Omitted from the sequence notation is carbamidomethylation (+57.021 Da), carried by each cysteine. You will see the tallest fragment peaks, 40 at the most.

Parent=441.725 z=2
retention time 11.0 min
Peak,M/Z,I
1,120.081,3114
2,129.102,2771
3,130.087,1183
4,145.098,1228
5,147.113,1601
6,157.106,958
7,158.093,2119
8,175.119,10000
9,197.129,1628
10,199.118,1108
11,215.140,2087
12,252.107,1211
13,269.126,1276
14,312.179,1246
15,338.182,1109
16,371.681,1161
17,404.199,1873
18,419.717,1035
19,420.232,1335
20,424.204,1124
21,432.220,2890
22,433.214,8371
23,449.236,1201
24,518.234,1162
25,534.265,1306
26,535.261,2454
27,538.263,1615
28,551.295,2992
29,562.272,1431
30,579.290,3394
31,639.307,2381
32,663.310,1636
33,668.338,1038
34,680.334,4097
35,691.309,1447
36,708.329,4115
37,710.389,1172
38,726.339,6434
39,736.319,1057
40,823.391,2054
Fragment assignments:
y1	175.119
y4	538.263
y5	639.307
y6	726.339
b4	432.220
b5	579.290
b6	708.329
y1-NH3	158.093
b6-NH3	691.309
a5	551.295
a6	680.334
p-NH3 2+	433.214
immonium F	120.081
Candidates:
  RSTSFER, probability 0.99
Elemental formula: C36H59N13O13; Share of listed intensity explained: 58%; Backbone bonds with an ion: 6 of 6; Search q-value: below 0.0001; Protein: Band 4.1-like protein 5 (Epb41l5, Q8BGS1); Residues: 363-369; Precursor neutral mass: 881.435 Da

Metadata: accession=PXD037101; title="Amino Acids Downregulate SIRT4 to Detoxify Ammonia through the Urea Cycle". In terms of species, the sample is from Mus musculus. Sample details: material: liver; extract: carbamyl-lysine peptide immunoenrichment. Proteolysis: trypsin. Spectra were recorded on Orbitrap Fusion Lumos using HCD fragmentation.